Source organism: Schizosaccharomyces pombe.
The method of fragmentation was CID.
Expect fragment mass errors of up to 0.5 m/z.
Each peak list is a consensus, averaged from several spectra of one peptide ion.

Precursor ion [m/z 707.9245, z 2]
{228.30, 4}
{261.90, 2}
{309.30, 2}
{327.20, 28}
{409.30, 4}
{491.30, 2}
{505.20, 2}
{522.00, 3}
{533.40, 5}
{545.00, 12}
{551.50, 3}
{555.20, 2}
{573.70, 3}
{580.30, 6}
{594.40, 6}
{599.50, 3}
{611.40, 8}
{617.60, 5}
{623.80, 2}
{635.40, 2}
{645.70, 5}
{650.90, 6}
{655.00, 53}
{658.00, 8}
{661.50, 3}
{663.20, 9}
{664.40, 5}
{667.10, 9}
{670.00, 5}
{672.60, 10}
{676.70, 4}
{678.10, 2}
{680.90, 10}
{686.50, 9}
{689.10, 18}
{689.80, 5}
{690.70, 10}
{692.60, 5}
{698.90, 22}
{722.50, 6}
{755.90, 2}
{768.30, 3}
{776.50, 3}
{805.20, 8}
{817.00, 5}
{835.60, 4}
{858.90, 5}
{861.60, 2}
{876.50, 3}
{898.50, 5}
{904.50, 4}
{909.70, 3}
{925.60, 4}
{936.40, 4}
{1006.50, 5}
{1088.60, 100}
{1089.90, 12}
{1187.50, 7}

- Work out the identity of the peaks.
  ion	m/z
b3-H2O	309.30
b3	327.20
y4-NH3	505.20
y10++	545.00
b6	580.30
y11++	594.40
y5	635.40
y12++	650.90
prec-H2O++	698.90
y6	722.50
y7	835.60
b9-NH3	876.50
b10	1006.50
y10	1088.60

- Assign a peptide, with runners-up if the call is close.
  1. NLVPGVISLLFSR: 0.99

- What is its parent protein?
  Uncharacterized ATP-dependent helicase C29A10.10c (SPBC29A10.10c, O94387), residues 187 to 199.

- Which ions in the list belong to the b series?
  b3, b6 and b10.

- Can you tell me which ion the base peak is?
  m/z 1088.60 represents y10, namely the last 10 residues (PGVISLLFSR), charge 1+.

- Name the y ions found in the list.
  y5, y6, y7, y10, y11 and y12.